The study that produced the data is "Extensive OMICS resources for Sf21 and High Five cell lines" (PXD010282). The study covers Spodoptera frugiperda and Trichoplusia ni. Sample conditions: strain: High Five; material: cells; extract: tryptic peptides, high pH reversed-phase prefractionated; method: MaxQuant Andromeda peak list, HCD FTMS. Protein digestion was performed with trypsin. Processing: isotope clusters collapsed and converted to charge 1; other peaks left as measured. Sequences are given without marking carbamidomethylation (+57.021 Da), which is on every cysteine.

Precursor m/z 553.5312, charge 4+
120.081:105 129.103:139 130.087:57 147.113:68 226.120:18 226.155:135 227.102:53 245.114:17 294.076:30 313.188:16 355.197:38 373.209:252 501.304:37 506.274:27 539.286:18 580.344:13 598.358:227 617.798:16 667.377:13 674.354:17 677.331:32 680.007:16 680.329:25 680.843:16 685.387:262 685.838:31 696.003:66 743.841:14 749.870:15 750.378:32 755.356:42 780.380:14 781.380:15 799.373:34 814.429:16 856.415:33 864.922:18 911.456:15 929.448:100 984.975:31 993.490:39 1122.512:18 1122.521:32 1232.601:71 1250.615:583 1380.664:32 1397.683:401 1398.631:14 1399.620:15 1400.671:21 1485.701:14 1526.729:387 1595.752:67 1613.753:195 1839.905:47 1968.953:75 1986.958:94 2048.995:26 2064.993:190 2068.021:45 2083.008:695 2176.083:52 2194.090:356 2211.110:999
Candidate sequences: {"KPQDNLRPEGDFESPKPEK": "99%"}
PTMs: none | Molecular formula: C96H151N27O33 | Monoisotopic mass: 2210.0968 Da | Precursor error: -0.5 ppm | Backbone bonds with an ion: 11 of 18 | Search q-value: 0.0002 | Source protein: Titin isoform X1 (LOC113495447, A0A7E5VNR1) | Taxon: Trichoplusia ni
Fragment matches: y1 = 147.113; y3 = 373.209; y4 = 501.304; y5 = 598.358; y6 = 685.387; y7 = 814.429; y12^2+ = 680.329; y16^2+ = 929.448; y17^2+ = 993.490; y18 = 2083.008; b2 = 226.155; b11 = 1250.615; b12 = 1397.683; b13 = 1526.729; b14 = 1613.753; b18 = 2064.993; y1-18 = 129.103; y1-17 = 130.087; y3-18 = 355.197; y5-18 = 580.344; y6-18 = 667.377; y13-17^2+ = 749.870; y16-18 = 1839.905; y17-17 = 1968.953; y17-17^2+ = 984.975; b4-18^2+ = 226.120; b11-18 = 1232.601; b12-17 = 1380.664; b13-17^2+ = 755.356; b14-18 = 1595.752; parent = 2211.110; internal-PE = 227.102; internal-SPK = 313.188; immonium F = 120.081